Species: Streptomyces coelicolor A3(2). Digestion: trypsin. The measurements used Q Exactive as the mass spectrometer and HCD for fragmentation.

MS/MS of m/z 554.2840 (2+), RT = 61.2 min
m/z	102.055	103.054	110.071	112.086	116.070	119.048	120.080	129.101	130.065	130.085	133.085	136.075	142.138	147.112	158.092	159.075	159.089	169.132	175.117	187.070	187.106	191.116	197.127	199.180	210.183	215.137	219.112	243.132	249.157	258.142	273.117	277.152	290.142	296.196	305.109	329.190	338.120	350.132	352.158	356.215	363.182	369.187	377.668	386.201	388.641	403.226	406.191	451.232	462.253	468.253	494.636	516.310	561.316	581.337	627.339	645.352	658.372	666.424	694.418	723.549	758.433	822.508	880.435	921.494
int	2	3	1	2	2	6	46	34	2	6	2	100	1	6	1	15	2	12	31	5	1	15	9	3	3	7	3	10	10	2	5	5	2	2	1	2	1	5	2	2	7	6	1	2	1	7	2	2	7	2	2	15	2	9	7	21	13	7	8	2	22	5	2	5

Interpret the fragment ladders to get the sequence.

Precursor record: m/z 554.2840 | charge 2+ | neutral mass 1106.553 Da.

Beginning at water plus a proton (19.018), read the y ions from the C-terminus:
y1 175.117: +156.099 = R
y2 290.142: +115.025 = D
y3 403.226: +113.084 = L/I
y4 516.310: +113.084 = L/I
y5 645.352: +129.042 = E
y6 758.433: +113.081 = L/I
y7 921.494: +163.061 = Y
MH+ minus the last y ion: 186.07 = possibly W, or A + D, or E + G

From a start of one proton (1.007), the b ions read from the N-terminal end:
b? 187.070: +186.063 = possibly W, or A + D, or E + G
b? 350.132: +163.062 = Y

That gives [186.063]YLELLDR; these steps do not settle the rest. Any L could be I.

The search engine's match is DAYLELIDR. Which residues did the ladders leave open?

DA accounts for the 186.063 gap (calc. 186.064).
Peptide mass: 1106.561 Da (calculated).

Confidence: very strong
Annotation:
y1+	175.117
y2+	290.142
y3+	403.226
y4+	516.310
y5+	645.352
y6+	758.433
y7+	921.494
b2+	187.070
b3+	350.132
y1-NH3+	158.092
y2-NH3+	273.117
y3-NH3+	386.201
y5-H2O+	627.339
a2+	159.075
int(LE-CO)	215.137
int(LE)	243.132
int(YL-CO)	249.157
int(YL)	277.152
int(LEL)	356.215
int(YLE)	406.191
Imm-E	102.055
Imm-R-NH3	112.086
Imm-Y	136.075